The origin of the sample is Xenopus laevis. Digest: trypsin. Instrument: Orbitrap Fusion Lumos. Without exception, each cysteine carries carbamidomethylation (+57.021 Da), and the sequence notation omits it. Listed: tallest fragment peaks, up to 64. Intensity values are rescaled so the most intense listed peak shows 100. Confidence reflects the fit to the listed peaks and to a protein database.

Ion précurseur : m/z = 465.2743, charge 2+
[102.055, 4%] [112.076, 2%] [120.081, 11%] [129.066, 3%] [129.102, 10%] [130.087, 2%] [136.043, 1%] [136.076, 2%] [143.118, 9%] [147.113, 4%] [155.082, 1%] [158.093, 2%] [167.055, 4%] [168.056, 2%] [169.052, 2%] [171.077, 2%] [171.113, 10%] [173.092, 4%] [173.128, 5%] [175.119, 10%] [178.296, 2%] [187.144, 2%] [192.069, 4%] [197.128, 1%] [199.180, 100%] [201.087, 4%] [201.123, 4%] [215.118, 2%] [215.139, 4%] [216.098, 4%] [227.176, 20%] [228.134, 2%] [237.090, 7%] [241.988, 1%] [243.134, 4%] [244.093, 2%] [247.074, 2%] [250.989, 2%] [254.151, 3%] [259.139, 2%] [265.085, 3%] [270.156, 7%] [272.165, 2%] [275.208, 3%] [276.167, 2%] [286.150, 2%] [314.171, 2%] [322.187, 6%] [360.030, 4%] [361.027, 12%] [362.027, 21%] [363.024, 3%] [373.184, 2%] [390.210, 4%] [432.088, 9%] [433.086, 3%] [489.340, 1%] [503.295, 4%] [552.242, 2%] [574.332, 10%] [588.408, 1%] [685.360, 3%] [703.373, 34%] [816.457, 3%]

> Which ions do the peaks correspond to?
102.055: immonium E
158.093: y1-17
173.092: int EA-28
175.119: y1
199.180: a2
201.087: int EA
215.139: int IE-28
216.098: int NT
227.176: b2
228.134: int LN
243.134: int IE
259.139: y2-17
276.167: y2
314.171: int IEA
373.184: y3-17
390.210: y3
503.295: y4
574.332: y5
685.360: y6-18
703.373: y6
816.457: y7

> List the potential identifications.
1) LIEALNTR (confidence 0.99)

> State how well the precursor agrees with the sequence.
Calculated m/z: 465.2744; error: -0.1 ppm.

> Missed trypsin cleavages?
No missed cleavages.

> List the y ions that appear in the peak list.
y1, y2, y3, y4, y5, y6 and y7.

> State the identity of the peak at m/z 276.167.
m/z 276.167 is assigned as y2, that is, the last 2 residues (TR), charge 1+.